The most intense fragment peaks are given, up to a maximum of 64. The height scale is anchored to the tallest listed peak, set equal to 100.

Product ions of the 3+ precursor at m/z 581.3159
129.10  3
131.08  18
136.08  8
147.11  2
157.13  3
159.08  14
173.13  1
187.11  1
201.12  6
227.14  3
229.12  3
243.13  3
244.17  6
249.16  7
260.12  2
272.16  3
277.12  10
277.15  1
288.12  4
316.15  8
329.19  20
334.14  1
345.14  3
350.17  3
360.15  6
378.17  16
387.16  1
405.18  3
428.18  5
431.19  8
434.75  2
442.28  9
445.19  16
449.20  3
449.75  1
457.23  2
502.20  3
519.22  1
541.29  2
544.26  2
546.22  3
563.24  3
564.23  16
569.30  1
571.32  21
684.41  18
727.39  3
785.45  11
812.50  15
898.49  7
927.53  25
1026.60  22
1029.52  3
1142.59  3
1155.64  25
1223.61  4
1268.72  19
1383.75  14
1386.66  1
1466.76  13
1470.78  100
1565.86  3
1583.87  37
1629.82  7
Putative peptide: SAISDIEVDKIEIPGR
Certainty: almost certain, 99%
Could also be: n/a
Mods: none; Intensity explained: 70%; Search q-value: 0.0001; Source protein: Valine--tRNA ligase (LOC113491923, A0A7E5V9I1); Location: 270-285; Organism: Trichoplusia ni
What each peak is: a2 = 131.08; b2 = 159.08; int. IS-CO = 173.13; int. IS = 201.12; int. DI = 229.12; int. IE = 243.13; a3 = 244.17; b3 = 272.16; int. ISD = 316.15; y3 = 329.19; y4 = 442.28; int. SDIE = 445.19; int. DIEV = 457.23; y5 = 571.32; y6 = 684.41; y7 = 812.50; y8 = 927.53; y9 = 1026.60; y10 = 1155.64; y11 = 1268.72; y12 = 1383.75; y13 = 1470.78; y14-H2O = 1565.86; y14 = 1583.87

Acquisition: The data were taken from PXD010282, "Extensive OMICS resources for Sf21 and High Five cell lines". Species listed for the study: Spodoptera frugiperda and Trichoplusia ni. Sample conditions: strain: High Five; material: cells; extract: tryptic peptides, high pH reversed-phase prefractionated; method: MaxQuant Andromeda peak list, HCD FTMS. Digestion: trypsin. Where isotope peaks gave a fragment's charge, it was converted to its singly charged m/z.